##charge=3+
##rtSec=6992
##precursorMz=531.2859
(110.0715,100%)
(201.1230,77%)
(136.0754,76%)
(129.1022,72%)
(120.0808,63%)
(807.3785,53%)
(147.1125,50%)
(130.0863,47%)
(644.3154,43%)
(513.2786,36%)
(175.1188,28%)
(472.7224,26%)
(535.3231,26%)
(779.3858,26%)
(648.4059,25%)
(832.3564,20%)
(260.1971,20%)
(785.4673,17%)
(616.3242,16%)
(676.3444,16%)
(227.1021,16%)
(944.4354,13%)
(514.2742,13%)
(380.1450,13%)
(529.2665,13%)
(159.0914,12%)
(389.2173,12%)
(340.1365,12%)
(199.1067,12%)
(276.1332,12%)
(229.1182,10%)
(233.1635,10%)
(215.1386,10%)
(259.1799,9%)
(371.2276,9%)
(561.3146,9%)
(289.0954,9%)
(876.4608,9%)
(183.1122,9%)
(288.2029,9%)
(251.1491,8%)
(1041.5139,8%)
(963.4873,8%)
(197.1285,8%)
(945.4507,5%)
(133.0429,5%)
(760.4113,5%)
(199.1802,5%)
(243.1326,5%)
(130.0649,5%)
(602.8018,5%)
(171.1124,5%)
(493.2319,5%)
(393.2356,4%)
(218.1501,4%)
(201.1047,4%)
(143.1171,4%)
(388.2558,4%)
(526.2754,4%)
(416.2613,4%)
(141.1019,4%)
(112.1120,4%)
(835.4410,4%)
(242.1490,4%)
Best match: RLENMYHLFQLK (near certain)
Modified residues: none
Calculated monoisotopic mass: 1590.8341 Da
Explained intensity: 68%
Bonds covered: 8 of 11
Protein match: Spectrin beta chain, erythrocytic (Sptb, P15508)
Precursor neutral mass: 1590.836 Da
Stretches of unproven order: R1-N4
Annotation: 110.0715 -> imm. H | 120.0808 -> imm. F | 129.1022 -> y1-H2O | 130.0863 -> y1-NH3 | 136.0754 -> imm. Y | 147.1125 -> y1 | 215.1386 -> internal LE-CO | 242.1490 -> internal QL | 243.1326 -> internal LE | 251.1491 -> internal HL | 260.1971 -> y2 | 276.1332 -> internal FQ | 371.2276 -> y3-NH3 | 388.2558 -> y3 | 389.2173 -> internal LFQ | 393.2356 -> y6²⁺ | 472.7224 -> b7²⁺ | 513.2786 -> b4 | 526.2754 -> internal HLFQ | 529.2665 -> b8²⁺ | 535.3231 -> y4 | 602.8018 -> b9²⁺ | 616.3242 -> a5 | 644.3154 -> b5 | 648.4059 -> y5 | 779.3858 -> a6 | 785.4673 -> y6 | 807.3785 -> b6 | 944.4354 -> b7

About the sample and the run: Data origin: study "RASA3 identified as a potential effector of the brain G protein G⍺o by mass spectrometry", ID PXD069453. The sample was obtained from Mus musculus. Sample details: material: whole brain lysate immunoprecipitate; treatment: anti-Gαo IP, GDP; dose: 100 µM nucleotide; extract: gel plug in-gel tryptic digest. Protein digestion was performed with trypsin. Instrument: Q Exactive Plus.